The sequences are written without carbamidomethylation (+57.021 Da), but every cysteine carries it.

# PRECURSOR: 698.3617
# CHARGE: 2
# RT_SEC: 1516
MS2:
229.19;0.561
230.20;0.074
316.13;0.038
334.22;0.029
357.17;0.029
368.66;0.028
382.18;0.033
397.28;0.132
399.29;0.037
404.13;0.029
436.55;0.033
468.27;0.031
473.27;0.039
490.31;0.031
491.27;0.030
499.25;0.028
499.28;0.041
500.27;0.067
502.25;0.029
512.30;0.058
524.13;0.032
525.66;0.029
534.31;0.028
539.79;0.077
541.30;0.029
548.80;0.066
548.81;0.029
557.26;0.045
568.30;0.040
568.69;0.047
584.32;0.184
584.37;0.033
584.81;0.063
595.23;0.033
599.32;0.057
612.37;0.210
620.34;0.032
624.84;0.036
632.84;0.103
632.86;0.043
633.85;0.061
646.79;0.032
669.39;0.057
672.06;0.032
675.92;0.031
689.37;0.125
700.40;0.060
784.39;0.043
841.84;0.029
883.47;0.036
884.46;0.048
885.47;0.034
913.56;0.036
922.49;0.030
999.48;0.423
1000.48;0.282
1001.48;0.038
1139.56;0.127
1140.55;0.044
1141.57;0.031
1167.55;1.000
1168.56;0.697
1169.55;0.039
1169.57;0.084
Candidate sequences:
- DINRLGQSDPAPL (confidence 99%)
PTMs: none; Molecular formula: C59H98N18O21; Mass error: -4.7 ppm; Protein match: Transketolase (TKT, P29401); Location: 183-195; Organism: Homo sapiens
Ion assignments:
229.19	y2
397.28	y4
512.30	y5
599.32	y6
784.39	y8
499.28	b4
612.37	b5
669.39	b6
884.46	b8
999.48	b9
632.84	b12++
1139.56	a11
584.32	a5 or y11++
1167.55	y11 or b11
689.37	prec-H2O++
885.47	b8 M+1
1000.48	b9 M+1

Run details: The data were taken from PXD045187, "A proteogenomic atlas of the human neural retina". The sample derives from Homo sapiens. Digestion was done with chymotrypsin. The data come from timsTOF Pro 2. The fragment scans are low resolution (about ±0.5 m/z).